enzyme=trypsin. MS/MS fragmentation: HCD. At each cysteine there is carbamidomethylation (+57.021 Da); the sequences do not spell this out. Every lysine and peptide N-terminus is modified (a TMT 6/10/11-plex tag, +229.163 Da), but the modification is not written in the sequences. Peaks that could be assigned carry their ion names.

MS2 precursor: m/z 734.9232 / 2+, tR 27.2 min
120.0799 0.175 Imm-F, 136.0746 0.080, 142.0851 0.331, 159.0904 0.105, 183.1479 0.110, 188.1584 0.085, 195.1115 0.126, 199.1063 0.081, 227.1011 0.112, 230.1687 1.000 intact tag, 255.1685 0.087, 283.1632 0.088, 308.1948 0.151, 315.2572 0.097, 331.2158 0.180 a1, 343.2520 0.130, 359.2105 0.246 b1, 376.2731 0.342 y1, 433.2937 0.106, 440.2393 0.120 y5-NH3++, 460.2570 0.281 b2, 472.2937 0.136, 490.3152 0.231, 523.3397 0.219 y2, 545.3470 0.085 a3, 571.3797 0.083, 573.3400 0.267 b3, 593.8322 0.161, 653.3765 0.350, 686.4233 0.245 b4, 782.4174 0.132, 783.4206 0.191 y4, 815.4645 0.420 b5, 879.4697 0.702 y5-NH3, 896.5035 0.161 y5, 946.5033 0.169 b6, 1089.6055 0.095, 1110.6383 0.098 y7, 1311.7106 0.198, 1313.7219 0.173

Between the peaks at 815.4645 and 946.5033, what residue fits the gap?
Measured gap 131.0388 versus residue mass 131.0405: a match to methionine (M).

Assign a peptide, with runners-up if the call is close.
ETLLEMFK
Estimated confidence: firm

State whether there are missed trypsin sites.
Missed cleavages: none.

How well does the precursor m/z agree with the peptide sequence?
The theoretical value, m/z 734.9279, yields a relative error of -6.4 ppm.

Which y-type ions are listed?
y1, y2, y4, y5 and y7.

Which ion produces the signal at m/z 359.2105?
Assignment for m/z 359.2105: b1, i.e. the first residue (E), charge 1+.